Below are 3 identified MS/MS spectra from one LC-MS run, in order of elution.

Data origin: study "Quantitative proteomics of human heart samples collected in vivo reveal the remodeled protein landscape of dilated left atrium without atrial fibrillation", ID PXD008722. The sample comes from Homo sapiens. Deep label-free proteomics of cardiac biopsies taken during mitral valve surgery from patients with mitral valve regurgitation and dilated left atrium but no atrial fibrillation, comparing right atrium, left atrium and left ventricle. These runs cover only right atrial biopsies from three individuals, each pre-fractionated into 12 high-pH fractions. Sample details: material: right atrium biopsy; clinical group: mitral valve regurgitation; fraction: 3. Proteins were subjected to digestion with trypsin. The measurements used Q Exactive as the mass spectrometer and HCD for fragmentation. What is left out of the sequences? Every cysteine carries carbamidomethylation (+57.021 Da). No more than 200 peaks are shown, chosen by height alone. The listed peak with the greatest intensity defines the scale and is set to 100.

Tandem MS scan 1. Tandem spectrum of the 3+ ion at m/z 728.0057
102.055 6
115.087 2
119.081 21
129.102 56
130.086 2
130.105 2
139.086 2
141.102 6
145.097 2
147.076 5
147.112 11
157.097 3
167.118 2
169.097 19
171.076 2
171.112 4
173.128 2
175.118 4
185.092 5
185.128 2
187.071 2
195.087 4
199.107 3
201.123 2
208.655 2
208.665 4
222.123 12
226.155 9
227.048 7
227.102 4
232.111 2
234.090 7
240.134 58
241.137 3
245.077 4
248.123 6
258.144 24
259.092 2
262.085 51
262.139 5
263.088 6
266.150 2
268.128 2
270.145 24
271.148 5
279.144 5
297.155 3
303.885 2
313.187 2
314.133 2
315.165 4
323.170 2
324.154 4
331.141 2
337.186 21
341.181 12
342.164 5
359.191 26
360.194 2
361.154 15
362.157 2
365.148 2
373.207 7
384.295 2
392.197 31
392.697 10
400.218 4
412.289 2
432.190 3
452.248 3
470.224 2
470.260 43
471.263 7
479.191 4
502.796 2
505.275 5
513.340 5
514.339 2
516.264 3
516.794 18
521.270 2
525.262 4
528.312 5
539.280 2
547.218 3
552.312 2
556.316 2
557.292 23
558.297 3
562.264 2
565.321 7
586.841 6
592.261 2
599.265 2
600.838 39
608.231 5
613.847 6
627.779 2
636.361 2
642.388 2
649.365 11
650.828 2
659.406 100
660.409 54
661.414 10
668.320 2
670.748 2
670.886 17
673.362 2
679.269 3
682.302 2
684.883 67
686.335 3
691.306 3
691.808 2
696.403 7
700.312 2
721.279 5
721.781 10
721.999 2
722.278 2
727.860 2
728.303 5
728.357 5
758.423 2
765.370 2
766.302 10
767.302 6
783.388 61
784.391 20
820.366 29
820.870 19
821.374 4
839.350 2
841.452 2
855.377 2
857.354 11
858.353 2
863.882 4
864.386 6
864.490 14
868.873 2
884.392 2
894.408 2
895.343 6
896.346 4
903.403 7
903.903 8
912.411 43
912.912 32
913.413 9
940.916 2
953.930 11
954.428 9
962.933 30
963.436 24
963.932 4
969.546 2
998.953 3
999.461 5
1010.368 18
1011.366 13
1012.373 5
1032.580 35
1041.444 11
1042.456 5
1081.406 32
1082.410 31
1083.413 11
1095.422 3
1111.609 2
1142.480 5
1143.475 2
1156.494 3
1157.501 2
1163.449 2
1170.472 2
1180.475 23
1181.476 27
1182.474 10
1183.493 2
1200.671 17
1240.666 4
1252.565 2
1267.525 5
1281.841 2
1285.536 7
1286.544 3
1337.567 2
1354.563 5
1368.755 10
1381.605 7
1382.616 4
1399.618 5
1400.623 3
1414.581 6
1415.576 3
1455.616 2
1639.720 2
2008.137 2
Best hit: EKTPSPKEEDEEPESPPEK, 99%
Monoisotopic mass: 2180.9961 Da
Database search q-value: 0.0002
Residues the ladder does not order: E1-K2, P6-K7, D10-E12
Assigned peaks: 147.11 -> y1, 373.21 -> y3, 470.26 -> y4, 557.29 -> y5, 686.34 -> y6, 783.39 -> y7, 392.20 -> y7++, 1156.49 -> y10, 1285.54 -> y11, 1414.58 -> y12, 1639.72 -> y14, 820.37 -> y14++, 863.88 -> y15++, 912.41 -> y16++, 962.93 -> y17++, 258.14 -> b2, 359.19 -> b3, 1399.62 -> b12, 700.31 -> b12++, 953.93 -> b17++, 129.10 -> y1-H2O, 130.09 -> y1-NH3, 452.25 -> y4-H2O, 539.28 -> y5-H2O, 270.15 -> y5-H2O++, 668.32 -> y6-H2O, 765.37 -> y7-H2O, 1267.53 -> y11-H2O, 855.38 -> y15-NH3++, 903.40 -> y16-H2O++, 240.13 -> b2-H2O, 341.18 -> b3-H2O, 342.16 -> b3-NH3, 525.26 -> b5-H2O, 562.26 -> b10-H2O++, 1252.57 -> b11-H2O, 1381.61 -> b12-H2O, 691.31 -> b12-H2O++, 102.06 -> a1, 722.00 -> prec-H2O+++, 313.19 -> internal SPK, 314.13 -> internal PES, 324.15 -> internal PPE, 599.27 -> internal PKEED, 728.30 -> internal PKEEDE, 130.11 -> y1-H2O isotope, 241.14 -> b2-H2O isotope, 360.19 -> b3 isotope, 392.70 -> y7++ isotope, 471.26 -> y4 isotope, 558.30 -> y5 isotope, 691.81 -> b12-H2O++ isotope, 784.39 -> y7 isotope, 820.87 -> y14++ isotope, 821.37 -> y14++ 2nd isotope, 864.39 -> y15++ isotope, 903.90 -> y16-H2O++ isotope, 912.91 -> y16++ isotope, 913.41 -> y16++ 2nd isotope, 954.43 -> b17++ isotope, 963.44 -> y17++ isotope, 963.93 -> y17++ 2nd isotope, 1157.50 -> y10 isotope, 1286.54 -> y11 isotope, 1382.62 -> b12-H2O isotope, 1400.62 -> b12 isotope, 1415.58 -> y12 isotope

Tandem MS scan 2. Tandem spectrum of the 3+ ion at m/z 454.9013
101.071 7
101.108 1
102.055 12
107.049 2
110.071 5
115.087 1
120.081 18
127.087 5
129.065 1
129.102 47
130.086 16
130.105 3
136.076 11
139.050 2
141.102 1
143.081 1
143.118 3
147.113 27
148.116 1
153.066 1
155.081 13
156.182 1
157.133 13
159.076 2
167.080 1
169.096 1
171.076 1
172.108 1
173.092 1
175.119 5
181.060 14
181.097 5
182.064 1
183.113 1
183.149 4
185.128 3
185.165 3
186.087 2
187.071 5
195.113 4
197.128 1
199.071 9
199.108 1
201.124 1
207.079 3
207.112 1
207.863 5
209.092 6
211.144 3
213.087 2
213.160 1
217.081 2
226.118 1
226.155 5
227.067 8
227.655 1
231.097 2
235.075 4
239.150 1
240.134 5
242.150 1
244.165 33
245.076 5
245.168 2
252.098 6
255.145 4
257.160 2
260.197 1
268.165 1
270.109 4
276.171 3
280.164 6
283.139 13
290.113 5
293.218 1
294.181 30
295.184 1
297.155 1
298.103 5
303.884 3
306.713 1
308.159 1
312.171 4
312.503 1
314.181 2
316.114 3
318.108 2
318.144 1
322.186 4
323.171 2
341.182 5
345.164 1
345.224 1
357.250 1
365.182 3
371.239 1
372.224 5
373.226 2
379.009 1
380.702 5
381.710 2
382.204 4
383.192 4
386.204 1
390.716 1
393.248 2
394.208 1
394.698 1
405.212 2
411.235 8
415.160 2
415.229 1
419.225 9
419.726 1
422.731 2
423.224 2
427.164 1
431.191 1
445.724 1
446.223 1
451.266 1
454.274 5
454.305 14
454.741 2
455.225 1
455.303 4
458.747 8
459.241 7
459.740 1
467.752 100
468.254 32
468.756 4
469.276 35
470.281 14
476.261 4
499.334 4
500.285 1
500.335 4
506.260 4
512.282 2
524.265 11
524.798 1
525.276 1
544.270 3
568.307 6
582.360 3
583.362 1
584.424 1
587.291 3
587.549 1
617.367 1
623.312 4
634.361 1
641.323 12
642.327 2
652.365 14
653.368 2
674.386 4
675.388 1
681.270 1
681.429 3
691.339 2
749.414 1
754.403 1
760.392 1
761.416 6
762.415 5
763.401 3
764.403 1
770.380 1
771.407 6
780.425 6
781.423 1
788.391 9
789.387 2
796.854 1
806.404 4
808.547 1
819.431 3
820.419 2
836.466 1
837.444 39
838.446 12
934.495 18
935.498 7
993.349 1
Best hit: EDALPGQKTEFK, 99%
Monoisotopic mass: 1361.6827 Da
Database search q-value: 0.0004
Residues the ladder does not order: E1-D2
Assigned peaks: 147.11 -> y1, 294.18 -> y2, 423.22 -> y3, 524.27 -> y4, 652.37 -> y5, 780.43 -> y6, 390.72 -> y6++, 837.44 -> y7, 419.23 -> y7++, 934.50 -> y8, 467.75 -> y8++, 245.08 -> b2, 316.11 -> b3, 129.10 -> y1-H2O, 130.09 -> y1-NH3, 276.17 -> y2-H2O, 405.21 -> y3-H2O, 506.26 -> y4-H2O, 634.36 -> y5-H2O, 763.40 -> y6-NH3, 381.71 -> y6-H2O++, 382.20 -> y6-NH3++, 819.43 -> y7-H2O, 820.42 -> y7-NH3, 458.75 -> y8-H2O++, 459.24 -> y8-NH3++, 227.07 -> b2-H2O, 298.10 -> b3-H2O, 102.06 -> a1, 217.08 -> a2, 127.09 -> internal PG-CO, 155.08 -> internal PG, 157.13 -> internal AL-CO, 159.08 -> internal DA-CO, 183.15 -> internal LP-CO, 185.13 -> internal AL, 186.09 -> internal GQ, 187.07 -> internal DA, 211.14 -> internal LP, 213.09 -> internal TE-H2O, 231.10 -> internal TE, 257.16 -> internal QK, 268.17 -> internal LPG, 283.14 -> internal PGQ, 314.18 -> internal GQK, 411.24 -> internal PGQK, 415.23 -> internal GQKT, 512.28 -> internal PGQKT, 641.32 -> internal PGQKTE, 101.07 -> imm Q, 101.11 -> imm K, 120.08 -> imm F, 130.11 -> y1-H2O isotope, 148.12 -> y1 isotope, 295.18 -> y2 isotope, 419.73 -> y7++ isotope, 459.74 -> y8-NH3++ isotope, 468.25 -> y8++ isotope, 468.76 -> y8++ 2nd isotope, 642.33 -> internal PGQKTE isotope, 653.37 -> y5 isotope, 764.40 -> y6-NH3 isotope, 781.42 -> y6 isotope, 838.45 -> y7 isotope, 935.50 -> y8 isotope
Likely interfering peptide: M[Oxidation]SGYPLPK/2 at m/z 454.73, with 235.08 -> b2, 244.17 -> y2, 357.25 -> y3, 454.31 -> y4, 617.37 -> y5, 674.39 -> y6, 761.42 -> y7

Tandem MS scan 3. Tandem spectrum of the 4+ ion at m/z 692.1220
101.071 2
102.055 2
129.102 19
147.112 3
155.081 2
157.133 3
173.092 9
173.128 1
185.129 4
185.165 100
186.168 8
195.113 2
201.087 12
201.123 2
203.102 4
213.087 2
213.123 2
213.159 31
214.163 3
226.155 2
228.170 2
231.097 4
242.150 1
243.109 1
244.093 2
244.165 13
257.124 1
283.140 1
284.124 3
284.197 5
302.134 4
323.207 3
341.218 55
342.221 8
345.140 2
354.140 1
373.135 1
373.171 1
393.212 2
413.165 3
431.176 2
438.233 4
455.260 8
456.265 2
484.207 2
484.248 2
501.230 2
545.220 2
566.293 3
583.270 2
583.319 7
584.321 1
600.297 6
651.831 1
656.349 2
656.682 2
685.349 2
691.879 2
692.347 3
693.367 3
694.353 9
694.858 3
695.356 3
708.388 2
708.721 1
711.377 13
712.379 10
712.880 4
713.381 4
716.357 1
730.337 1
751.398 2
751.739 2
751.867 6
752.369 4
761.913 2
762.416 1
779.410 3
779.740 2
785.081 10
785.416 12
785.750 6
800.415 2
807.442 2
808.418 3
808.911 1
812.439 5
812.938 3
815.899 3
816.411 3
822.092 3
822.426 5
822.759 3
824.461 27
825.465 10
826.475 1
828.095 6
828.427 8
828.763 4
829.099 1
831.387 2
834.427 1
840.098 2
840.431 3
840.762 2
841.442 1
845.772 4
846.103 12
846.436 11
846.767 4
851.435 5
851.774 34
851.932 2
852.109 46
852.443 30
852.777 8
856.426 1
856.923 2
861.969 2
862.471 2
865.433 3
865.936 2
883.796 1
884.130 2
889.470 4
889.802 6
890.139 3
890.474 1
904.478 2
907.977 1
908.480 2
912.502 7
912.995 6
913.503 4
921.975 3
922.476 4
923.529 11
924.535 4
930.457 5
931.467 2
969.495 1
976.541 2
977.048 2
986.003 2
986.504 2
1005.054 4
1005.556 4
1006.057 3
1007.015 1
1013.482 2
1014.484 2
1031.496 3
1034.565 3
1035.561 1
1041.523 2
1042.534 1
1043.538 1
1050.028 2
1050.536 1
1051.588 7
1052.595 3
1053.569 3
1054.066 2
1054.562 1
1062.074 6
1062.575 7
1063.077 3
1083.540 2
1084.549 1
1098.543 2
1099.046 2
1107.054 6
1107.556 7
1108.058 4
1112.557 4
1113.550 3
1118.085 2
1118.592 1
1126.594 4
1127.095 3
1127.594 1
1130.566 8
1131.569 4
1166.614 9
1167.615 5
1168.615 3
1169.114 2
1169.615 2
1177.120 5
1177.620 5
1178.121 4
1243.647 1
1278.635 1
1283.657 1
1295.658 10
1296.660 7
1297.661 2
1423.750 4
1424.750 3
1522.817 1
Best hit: VIAETENGKTVTVKEDQVLQQNPPK, 99%
Monoisotopic mass: 2764.4607 Da
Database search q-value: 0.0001
Residues the ladder does not order: none
Assigned peaks: 147.11 -> y1, 244.17 -> y2, 341.22 -> y3, 455.26 -> y4, 583.32 -> y5, 711.38 -> y6, 824.46 -> y7, 923.53 -> y8, 1051.59 -> y9, 1166.61 -> y10, 1295.66 -> y11, 1423.75 -> y12, 1522.82 -> y13, 761.91 -> y13++, 812.44 -> y14++, 861.97 -> y15++, 912.50 -> y16++, 976.54 -> y17++, 1005.05 -> y18++, 1062.07 -> y19++, 708.39 -> y19+++, 1126.59 -> y20++, 751.40 -> y20+++, 1177.12 -> y21++, 785.08 -> y21+++, 828.10 -> y22+++, 851.77 -> y23+++, 889.47 -> y24+++, 213.16 -> b2, 284.20 -> b3, 1043.54 -> b10, 1243.65 -> b12, 921.98 -> b17++, 129.10 -> y1-H2O, 226.16 -> y2-H2O, 323.21 -> y3-H2O, 438.23 -> y4-NH3, 566.29 -> y5-NH3, 694.35 -> y6-NH3, 807.44 -> y7-NH3, 1034.57 -> y9-NH3, 1278.64 -> y11-NH3, 1053.57 -> y19-NH3++, 1118.09 -> y20-NH3++, 185.17 -> a2, 157.13 -> internal IA-CO, 173.09 -> internal AE-CO, 173.13 -> internal TV-CO, 185.13 -> internal IA, 195.11 -> internal PP, 201.09 -> internal AE, 201.12 -> internal TV, 203.10 -> internal ET-CO, 213.09 -> internal ET-H2O, 228.17 -> internal VK, 231.10 -> internal ET, 242.15 -> internal LQ, 243.11 -> internal QN, 244.09 -> internal EN, 257.12 -> internal QQ, 284.12 -> internal AET-H2O, 302.13 -> internal AET, 345.14 -> internal TEN, 373.14 -> internal EDQ, 373.17 -> internal KED, 431.18 -> internal AETE, 484.25 -> internal LQQN, 501.23 -> internal KEDQ, 101.07 -> imm Q, 102.06 -> imm E, 186.17 -> a2 isotope, 214.16 -> b2 isotope, 342.22 -> y3 isotope, 456.27 -> y4 isotope, 584.32 -> y5 isotope, 695.36 -> y6-NH3 isotope, 708.72 -> y19+++ isotope, 712.38 -> y6 isotope, 713.38 -> y6 2nd isotope, 762.42 -> y13++ isotope, 785.42 -> y21+++ isotope, 785.75 -> y21+++ 2nd isotope, 812.94 -> y14++ isotope, 825.47 -> y7 isotope, 826.48 -> y7 2nd isotope, 828.43 -> y22+++ isotope, 828.76 -> y22+++ 2nd isotope, 829.10 -> y22+++ 3rd isotope, 852.11 -> y23+++ isotope, 852.44 -> y23+++ 2nd isotope, 852.78 -> y23+++ 3rd isotope, 862.47 -> y15++ isotope, 889.80 -> y24+++ isotope, 890.14 -> y24+++ 2nd isotope, 890.47 -> y24+++ 3rd isotope, 922.48 -> b17++ isotope, 924.54 -> y8 isotope, 977.05 -> y17++ isotope, 1005.56 -> y18++ isotope, 1006.06 -> y18++ 2nd isotope, 1035.56 -> y9-NH3 isotope, 1052.60 -> y9 isotope, 1054.07 -> y19-NH3++ isotope, 1054.56 -> y19-NH3++ 2nd isotope, 1062.58 -> y19++ isotope, 1063.08 -> y19++ 2nd isotope, 1118.59 -> y20-NH3++ isotope, 1127.10 -> y20++ isotope, 1127.59 -> y20++ 2nd isotope, 1167.62 -> y10 isotope, 1168.62 -> y10 2nd isotope, 1169.62 -> y10 3rd isotope, 1177.62 -> y21++ isotope, 1178.12 -> y21++ 2nd isotope, 1296.66 -> y11 isotope, 1297.66 -> y11 2nd isotope, 1424.75 -> y12 isotope